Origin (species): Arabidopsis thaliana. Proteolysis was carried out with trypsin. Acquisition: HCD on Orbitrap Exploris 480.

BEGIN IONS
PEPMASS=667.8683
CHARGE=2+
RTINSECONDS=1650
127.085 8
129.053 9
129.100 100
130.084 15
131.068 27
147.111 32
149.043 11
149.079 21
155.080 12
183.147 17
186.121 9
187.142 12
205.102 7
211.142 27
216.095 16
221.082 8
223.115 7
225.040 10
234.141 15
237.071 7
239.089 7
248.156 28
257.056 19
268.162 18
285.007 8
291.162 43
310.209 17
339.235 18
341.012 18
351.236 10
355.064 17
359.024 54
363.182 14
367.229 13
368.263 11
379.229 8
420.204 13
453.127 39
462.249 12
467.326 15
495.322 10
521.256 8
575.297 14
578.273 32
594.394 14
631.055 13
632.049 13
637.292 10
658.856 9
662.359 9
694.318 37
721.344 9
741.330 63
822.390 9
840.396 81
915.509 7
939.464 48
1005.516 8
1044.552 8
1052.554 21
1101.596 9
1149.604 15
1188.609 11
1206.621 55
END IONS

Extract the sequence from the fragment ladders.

For precursor m/z 667.8683 and charge 2+: neutral mass 1333.722 Da.

Here is the y series, read from the C-terminus and starting from water plus a proton (19.018):
y1 147.111: +128.093 = K
y2 234.141: +87.030 = S
y3 291.162: +57.021 = G
y4 420.204: +129.042 = E
y5 521.256: +101.052 = T
y6 578.273: +57.017 = G
y7 741.330: +163.057 = Y
y8 840.396: +99.066 = V
y9 939.464: +99.068 = V
y10 1052.554: +113.090 = L/I
y11 1149.604: +97.050 = P
y12 1206.621: +57.017 = G
Difference between MH+ and the last y ion: 128.11 = K

b series, N-terminal residue first, counted from a proton (1.007):
b2 186.121: +185.114 = a gap (could be G + K, in either order)
b(n) 495.322: +309.201 = a gap, left open
b(n) 594.394: +99.072 = V
b(n) 915.509: +321.115 = a gap, left open
b(n) 1044.552: +129.043 = E
b(n) 1188.609: +144.057 = a gap (could be G + S, in either order)
Subtract the last b ion from the whole peptide (MH+, less water): 128.11 = K

KGPLVVYGTEGSK matches; calculated mass 1333.724 Da. Telling L from I takes more than these masses.

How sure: 0.99
Peak identities:
ion	m/z
internal-GP-CO	127.085
y1-H2O	129.100
y1-NH3	130.084
y1	147.111
internal-GP	155.080
internal-PL-CO	183.147
b2	186.121
internal-PL	211.142
y2	234.141
internal-GPL	268.162
y3	291.162
internal-PLV	310.209
internal-GPLV	367.229
b7++	379.229
y4	420.204
a5	467.326
b5	495.322
y5	521.256
y11++	575.297
y6	578.273
b6	594.394
parent-H2O++	658.856
y7	741.330
y8-H2O	822.390
y8	840.396
b9	915.509
y9	939.464
b10	1044.552
y10	1052.554
y11	1149.604
b12	1188.609
y12	1206.621